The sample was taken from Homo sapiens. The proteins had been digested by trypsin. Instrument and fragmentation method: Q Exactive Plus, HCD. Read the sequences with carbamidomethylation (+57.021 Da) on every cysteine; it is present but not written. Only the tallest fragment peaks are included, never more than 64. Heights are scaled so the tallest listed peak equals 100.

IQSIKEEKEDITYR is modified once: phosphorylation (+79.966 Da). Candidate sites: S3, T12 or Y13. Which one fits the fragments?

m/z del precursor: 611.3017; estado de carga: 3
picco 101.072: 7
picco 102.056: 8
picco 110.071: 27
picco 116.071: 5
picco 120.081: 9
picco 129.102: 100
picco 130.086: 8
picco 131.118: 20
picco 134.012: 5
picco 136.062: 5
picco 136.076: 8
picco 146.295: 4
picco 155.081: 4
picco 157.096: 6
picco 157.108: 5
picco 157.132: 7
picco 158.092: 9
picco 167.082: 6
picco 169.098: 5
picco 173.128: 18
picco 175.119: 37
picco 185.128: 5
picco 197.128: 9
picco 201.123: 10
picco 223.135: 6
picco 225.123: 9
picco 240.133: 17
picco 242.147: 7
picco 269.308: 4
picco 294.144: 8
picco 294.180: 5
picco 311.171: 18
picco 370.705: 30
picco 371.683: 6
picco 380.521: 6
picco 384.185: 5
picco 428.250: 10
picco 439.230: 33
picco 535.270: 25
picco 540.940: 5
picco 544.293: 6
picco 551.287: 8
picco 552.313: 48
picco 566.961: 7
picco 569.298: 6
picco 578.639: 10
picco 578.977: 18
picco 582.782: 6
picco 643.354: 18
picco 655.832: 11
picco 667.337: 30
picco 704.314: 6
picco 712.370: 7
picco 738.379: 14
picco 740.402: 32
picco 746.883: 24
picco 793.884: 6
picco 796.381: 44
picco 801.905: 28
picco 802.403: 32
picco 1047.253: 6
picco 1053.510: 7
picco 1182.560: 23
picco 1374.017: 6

Agreement with y3+ at 439.230, y4+ at 552.313 and y6+ at 796.381 is found for S3 but not for T12. Supporting ion data: y3+ at 439.230, y4+ at 552.313 and y6+ at 796.381. Fit: S3, not Y13. Position of the modification: S3. Written out: IQS(+79.97)IKEEKEDITYR.

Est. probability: 99%
Assigned peaks:
175.12: y1+ +R
439.23: y3+ +TY
552.31: y4+ +I
667.34: y5+ +D
796.38: y6+ +E
1053.51: y8+ +EK
1182.56: y9+ +E
655.83: y10++ +K
712.37: y11++ +I
242.15: b2+ +IQ
157.11: y1-H2O+
158.09: y1-NH3+
582.78: y9-H2O++
746.88: y12-H3PO4++
225.12: b2-NH3+
311.17: b3-H3PO4+
578.64: prec-H3PO4+++
101.07: immonium Q
102.06: immonium E
136.08: immonium Y
578.98: prec-H3PO4+++ 13C